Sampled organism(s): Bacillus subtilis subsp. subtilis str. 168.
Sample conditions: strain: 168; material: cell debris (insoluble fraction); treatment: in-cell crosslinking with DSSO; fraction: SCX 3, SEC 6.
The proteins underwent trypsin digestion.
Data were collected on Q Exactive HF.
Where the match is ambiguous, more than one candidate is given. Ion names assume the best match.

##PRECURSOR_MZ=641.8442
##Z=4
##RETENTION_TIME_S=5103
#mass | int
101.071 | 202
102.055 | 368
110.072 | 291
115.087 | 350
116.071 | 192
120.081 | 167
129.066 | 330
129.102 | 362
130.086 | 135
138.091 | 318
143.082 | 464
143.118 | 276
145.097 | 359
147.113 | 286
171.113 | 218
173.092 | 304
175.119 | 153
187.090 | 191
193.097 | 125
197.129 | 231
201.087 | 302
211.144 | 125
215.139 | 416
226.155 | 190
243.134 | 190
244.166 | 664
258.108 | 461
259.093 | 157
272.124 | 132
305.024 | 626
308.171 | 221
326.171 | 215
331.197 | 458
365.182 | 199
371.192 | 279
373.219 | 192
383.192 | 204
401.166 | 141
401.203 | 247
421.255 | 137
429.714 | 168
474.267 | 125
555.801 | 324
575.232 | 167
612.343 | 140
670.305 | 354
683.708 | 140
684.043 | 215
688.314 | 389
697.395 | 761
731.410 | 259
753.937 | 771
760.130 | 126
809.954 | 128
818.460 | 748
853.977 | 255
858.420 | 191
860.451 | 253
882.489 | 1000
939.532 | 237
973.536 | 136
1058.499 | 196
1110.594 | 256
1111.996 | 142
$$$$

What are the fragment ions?
101.071 int. GA-CO | 102.055 imm. E | 110.072 imm. H | 115.087 a2 | 120.081 imm. F | 129.066 int. GA | 129.102 y1-H2O | 130.086 y1-NH3 | 143.082 b2 | 143.118 int. LG-CO | 147.113 y1 | 171.113 int. LG | 173.092 int. AE-CO | 201.087 int. AE | 215.139 int. EL-CO | 226.155 y2-H2O | 243.134 int. EL | 244.166 y2 | 258.108 int. GAE | 259.093 int. EE | 272.124 b3 | 308.171 int. GIH | 331.197 y3 | 371.192 int. LGAE | 401.166 b4 | 421.255 int. LGIH | 555.801 y10²⁺ | 575.232 b6 | 612.343 y11²⁺ | 670.305 b7-H2O | 688.314 b7 | 697.395 y13²⁺ | 731.410 y7 | 753.937 y14²⁺ | 818.460 y15²⁺ | 853.977 y16²⁺ | 858.420 b9 | 860.451 y8 | 882.489 y17²⁺ | 973.536 y9 | 1058.499 b11 | 1110.594 y10

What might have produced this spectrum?
1) AAEESSLLGAELLGIHLEGPFVSPK (99%)

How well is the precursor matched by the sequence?
The calculated m/z comes out at 641.8456, for an error of -2.2 ppm.